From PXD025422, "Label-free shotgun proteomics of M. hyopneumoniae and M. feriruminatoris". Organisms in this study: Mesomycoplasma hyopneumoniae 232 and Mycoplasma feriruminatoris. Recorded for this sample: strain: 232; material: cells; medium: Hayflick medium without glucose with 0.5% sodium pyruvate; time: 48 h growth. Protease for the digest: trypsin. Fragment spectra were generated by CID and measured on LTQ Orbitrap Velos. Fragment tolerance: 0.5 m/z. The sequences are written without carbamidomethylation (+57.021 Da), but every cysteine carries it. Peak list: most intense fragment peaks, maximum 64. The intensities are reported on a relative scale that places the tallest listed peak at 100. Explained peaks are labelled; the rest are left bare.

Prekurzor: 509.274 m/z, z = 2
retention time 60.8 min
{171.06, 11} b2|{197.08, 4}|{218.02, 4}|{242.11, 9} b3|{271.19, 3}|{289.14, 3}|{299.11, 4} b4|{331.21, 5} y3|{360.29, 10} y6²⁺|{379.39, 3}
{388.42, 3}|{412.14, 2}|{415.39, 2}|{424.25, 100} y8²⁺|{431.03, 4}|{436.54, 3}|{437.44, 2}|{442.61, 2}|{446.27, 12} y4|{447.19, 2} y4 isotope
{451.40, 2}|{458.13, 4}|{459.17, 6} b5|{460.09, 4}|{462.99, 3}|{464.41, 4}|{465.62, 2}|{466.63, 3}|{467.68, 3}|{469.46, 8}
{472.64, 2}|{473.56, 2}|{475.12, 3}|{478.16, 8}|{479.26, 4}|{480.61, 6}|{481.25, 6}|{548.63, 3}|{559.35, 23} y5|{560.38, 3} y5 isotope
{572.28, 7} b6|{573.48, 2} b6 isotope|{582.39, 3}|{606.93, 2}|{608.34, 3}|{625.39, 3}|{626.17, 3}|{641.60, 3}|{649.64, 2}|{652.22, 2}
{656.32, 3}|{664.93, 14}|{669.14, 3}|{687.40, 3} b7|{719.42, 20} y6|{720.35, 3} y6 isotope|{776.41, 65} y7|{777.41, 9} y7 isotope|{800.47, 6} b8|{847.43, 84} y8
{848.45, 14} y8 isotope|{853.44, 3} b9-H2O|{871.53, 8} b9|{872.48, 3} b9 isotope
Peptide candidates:
1. GLAGCLDLAK (confidence 0.99)
Chemical formula: C43H76N12O14S; Calculated monoisotopic mass: 1016.5325 Da; From protein: Uncharacterized protein (mhp173, Q601M9); Protein's organism: Mesomycoplasma hyopneumoniae; Neutral mass: 1016.533 Da; Stretches of unproven order: G1-L2